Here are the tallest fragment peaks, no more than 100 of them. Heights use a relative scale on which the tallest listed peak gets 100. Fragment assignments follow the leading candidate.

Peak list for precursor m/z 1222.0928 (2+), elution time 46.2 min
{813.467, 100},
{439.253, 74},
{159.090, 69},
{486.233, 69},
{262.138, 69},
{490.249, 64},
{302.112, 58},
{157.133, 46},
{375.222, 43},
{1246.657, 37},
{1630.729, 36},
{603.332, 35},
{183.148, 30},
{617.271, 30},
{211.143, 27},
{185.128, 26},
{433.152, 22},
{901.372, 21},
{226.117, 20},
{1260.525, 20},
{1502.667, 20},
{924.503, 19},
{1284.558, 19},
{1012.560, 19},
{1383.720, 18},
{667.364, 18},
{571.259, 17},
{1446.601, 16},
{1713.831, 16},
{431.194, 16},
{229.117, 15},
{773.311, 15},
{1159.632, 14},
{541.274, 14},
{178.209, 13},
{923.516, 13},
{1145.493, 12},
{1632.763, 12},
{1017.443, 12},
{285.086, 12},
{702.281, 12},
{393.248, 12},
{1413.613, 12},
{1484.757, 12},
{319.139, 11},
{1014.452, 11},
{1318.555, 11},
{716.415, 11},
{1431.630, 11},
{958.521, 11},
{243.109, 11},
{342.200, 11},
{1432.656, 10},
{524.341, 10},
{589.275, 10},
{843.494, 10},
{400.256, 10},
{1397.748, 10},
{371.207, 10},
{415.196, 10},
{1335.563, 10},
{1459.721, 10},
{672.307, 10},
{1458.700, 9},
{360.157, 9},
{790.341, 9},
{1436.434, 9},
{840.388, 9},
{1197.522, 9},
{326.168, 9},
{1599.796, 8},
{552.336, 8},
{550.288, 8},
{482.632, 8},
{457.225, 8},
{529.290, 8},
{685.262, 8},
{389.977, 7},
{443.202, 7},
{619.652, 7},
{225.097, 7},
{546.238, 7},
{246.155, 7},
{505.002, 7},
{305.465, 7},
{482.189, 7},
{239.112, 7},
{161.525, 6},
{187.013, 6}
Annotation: 262.14 [y2 +DK]; 375.22 [y3 +I]; 490.25 [y4 +D]; 603.33 [y5 +L]; 716.42 [y6 +L]; 813.47 [y7 +P]; 1012.56 [y9 +AQ]; 1159.63 [y10 +F]; 1246.66 [y11 +S]; 1383.72 [y12 +H]; 1484.76 [y13 +T]; 1599.80 [y14 +D]; 1713.83 [y15 +N]; 185.13 [b2 +AI]; 371.21 [b3 +W]; 486.23 [b4 +D]; 617.27 [b5 +M]; 1197.52 [b10]; 1284.56 [b11 +S]; 1431.63 [b12 +F]; 1502.67 [b13 +A]; 1630.73 [b14 +Q]; 923.52 [y8-H2O]; 924.50 [y8-NH3]; 1413.61 [b12-H2O]; 157.13 [a2]; 589.28 [a5]; 183.15 [PL-CO internal]; 211.14 [PL internal]; 225.10 [HS internal]; 226.12 [QP internal]; 229.12 [LD internal]; 239.11 [TH internal]; 302.11 [WD internal]; 342.20 [LLD internal]; 360.16 [DMI internal]; 415.20 [IWD internal]; 433.15 [WDM internal]; 439.25 [PLLD internal]; 443.20 [HSFA internal]; 457.23 [LDID internal]; 546.24 [IWDM internal]; 552.34 [PLLDI internal]; 667.36 [PLLDID internal]; 159.09 [Imm-W]
Leading candidate: AIWDMINDTHSFAQPLLDIDK
Probability correct: 99%
Mods: none; Elemental formula: C110H167N27O34S; Precursor mass error: -7.3 ppm; Intensity explained: 72%; Backbone bonds with an ion: 18 of 20; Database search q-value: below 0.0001; Source protein: S1/P1 Nuclease (Fjoh_2882, A5FFX0); Residues: 203-223; Protein's organism: Flavobacterium johnsoniae; Residues whose order the peaks leave open: A1-I2, D20-K21

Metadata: Taxonomy: Flavobacterium johnsoniae UW101. Experimental condition: strain: UW101; material: soluble fraction; extract: SDS-PAGE gel bands, trypsin digest. Protease used: trypsin. Acquisition was done on Orbitrap Fusion Lumos.